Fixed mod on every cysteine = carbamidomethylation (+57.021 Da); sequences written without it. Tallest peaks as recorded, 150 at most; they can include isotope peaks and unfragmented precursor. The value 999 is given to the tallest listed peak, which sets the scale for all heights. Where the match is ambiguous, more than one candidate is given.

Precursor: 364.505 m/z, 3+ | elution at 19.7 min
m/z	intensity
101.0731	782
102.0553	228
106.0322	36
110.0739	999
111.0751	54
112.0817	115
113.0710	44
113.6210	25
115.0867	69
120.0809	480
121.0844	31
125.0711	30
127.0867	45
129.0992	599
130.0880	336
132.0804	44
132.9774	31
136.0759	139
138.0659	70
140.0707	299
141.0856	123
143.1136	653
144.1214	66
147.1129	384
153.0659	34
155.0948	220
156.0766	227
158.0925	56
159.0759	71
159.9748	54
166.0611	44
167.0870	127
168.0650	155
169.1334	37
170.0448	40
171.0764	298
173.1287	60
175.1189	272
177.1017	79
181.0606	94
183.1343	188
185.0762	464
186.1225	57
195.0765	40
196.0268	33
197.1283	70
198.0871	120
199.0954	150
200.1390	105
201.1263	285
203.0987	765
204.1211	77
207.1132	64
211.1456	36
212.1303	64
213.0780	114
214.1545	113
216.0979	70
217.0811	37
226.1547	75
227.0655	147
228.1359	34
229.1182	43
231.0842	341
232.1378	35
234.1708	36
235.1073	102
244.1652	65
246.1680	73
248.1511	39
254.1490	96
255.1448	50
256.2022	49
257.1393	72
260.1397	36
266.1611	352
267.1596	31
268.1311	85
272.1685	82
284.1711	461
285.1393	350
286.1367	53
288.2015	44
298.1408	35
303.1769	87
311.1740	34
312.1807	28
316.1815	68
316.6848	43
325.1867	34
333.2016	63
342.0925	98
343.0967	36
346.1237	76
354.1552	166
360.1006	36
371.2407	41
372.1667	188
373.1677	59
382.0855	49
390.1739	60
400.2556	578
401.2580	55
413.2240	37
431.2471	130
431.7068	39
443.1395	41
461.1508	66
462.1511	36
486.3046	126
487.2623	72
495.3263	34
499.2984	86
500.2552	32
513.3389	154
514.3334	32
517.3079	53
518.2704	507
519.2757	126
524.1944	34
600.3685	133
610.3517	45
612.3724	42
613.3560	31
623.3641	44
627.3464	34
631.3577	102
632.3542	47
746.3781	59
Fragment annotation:
147.1129	y_1 +K
284.1711	y_2 +H
518.2704	y_4 +SF
631.3577	y_5 +L
316.1815	y_5²⁺
746.3781	y_6 +D
346.1237	b_3 +TED
461.1508	b_4 +D
130.0880	y_1-NH3
266.1611	y_2-H2O
500.2552	y_4-H2O
443.1395	b_4-H2O
203.0987	a_2
342.0925	EDD-H2O internal
354.1552	SFH-H2O internal
360.1006	EDD internal
372.1667	SFH internal
102.0553	immonium E
120.0809	immonium F
121.0844	immonium F M+1
316.6848	y_5²⁺ M+1
343.0967	EDD-H2O internal M+1
373.1677	SFH internal M+1
462.1511	b_4 M+1
519.2757	y_4 M+1
Potential peptides:
1. TEDDLSFHK, probability 0.99
PTMs: none; Matched intensity: 28%; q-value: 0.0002; Source protein: Tyrosine-protein kinase Fyn (FYN, P06241); Taxon: Homo sapiens; Precursor neutral mass: 1090.493 Da; Residues whose order the peaks leave open: T1-D3, S6-F7

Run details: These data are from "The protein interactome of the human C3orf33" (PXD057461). Sample from Homo sapiens. The study maps the protein interaction partners of the poorly characterised human protein C3orf33. U2OS cells stably expressing C3orf33 with an N-terminal or C-terminal 3xFlag tag were used for anti-Flag affinity purification followed by mass spectrometry. Sample details: strain: U2OS; material: cells; genotype: stable expression of 3xFlag-tagged C3orf33; treatment: anti-Flag affinity purification; medium: DMEM high glucose with 10% FBS; extract: anti-Flag bead eluate (3xFlag peptide competition). The proteins were cleaved with trypsin. Instrument = Q Exactive.